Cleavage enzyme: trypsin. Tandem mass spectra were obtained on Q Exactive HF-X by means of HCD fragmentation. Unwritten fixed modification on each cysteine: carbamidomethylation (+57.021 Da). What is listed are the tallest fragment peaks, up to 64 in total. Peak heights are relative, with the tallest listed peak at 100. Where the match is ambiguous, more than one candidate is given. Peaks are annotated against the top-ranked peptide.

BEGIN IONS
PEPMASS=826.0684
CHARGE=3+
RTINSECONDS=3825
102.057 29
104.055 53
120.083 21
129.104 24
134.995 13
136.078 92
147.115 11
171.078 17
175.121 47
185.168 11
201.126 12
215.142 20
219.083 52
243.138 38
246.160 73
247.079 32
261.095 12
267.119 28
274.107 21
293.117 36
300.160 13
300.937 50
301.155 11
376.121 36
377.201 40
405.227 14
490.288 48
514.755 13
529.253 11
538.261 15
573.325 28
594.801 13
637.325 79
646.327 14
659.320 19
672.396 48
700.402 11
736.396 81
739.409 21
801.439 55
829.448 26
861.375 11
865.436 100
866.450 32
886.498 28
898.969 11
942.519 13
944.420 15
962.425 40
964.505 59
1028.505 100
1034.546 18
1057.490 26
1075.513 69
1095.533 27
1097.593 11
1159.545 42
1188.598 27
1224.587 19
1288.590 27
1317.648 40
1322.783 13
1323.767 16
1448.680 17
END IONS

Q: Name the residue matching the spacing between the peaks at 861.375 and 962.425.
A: Spacing 101.050 -> threonine (T), residue mass 101.048.

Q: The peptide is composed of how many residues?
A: Its length is 20 residues.

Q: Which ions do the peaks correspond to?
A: imm. E (102.057) | imm. M (104.055) | imm. Y (136.078) | y1 (175.121) | internal TL (215.142) | a2 (219.083) | internal EL (243.138) | y2 (246.160) | b2 (247.079) | internal ME (261.095) | internal YE (293.117) | b3 (376.121) | y3 (377.201) | y4 (490.288) | y8++ (514.755) | b9-H2O++ (529.253) | b9++ (538.261) | y5-CH4SO (573.325) | b10++ (594.801) | y5 (637.325) | b11++ (659.320) | y6-CH4SO (672.396) | y6 (736.396) | y7-CH4SO (801.439) | b7 (861.375) | y7 (865.436) | b8-H2O (944.420) | b8 (962.425) | y8-CH4SO (964.505) | y8 (1028.505) | b9-H2O (1057.490) | b9 (1075.513) | y9 (1159.545) | b10 (1188.598) | y10-CH4SO (1224.587) | y10 (1288.590) | b11 (1317.648) | b12 (1448.680)

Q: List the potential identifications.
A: DMELDKETLLEMYEVM(ox)LMAR
Assignment confidence: 0.99

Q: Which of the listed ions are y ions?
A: y1, y2, y3, y4, y5, y6, y7, y8, y9 and y10.

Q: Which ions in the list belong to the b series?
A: b2, b3, b7, b8, b9, b10, b11 and b12.

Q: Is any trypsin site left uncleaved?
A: 1 found, after K6.